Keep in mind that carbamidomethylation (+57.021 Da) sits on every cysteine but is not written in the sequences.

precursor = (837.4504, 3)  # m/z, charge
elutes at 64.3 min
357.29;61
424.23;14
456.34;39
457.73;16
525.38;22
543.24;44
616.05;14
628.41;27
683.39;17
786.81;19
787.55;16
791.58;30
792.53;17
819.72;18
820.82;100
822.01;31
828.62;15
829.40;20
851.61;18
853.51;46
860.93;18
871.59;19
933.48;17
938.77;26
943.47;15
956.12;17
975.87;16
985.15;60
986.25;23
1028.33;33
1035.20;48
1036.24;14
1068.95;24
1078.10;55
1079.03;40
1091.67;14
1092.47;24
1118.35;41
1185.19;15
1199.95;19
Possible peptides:
1. GATVLTGGTIPDREGFFYPATVLK (90%)
Modifications: none
Molecular formula: C116H180N28O34
Mass error: +3.1 ppm
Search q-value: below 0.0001
Precursor neutral mass: 2509.329 Da
Order not fixed by the main ion series: G1-V4, T6-G7, G8-I10, P11-F16, P19-K24
Identified fragments:
y(6)	628.41
y(7)	791.58
y(8)	938.77
y(14)++	820.82
y(17)++	956.12
y(19)++	1035.20
y(20)++	1091.67
b(10)	871.59
b(16)++	786.81
b(17)++	860.93
b(5)-H2O	424.23
b(6)-H2O	525.38
b(10)-H2O	853.51
b(17)-H2O++	851.61
b(6) or y(9)++	543.24
y(7) isotope	792.53

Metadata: Biological source: Cutibacterium granulosum DSM 20700. Proteolytic enzyme: trypsin. Mass spectrometer: Orbitrap Fusion Lumos. Fragmentation method: CID. Fragment masses are of low resolution, good to about 0.5 m/z.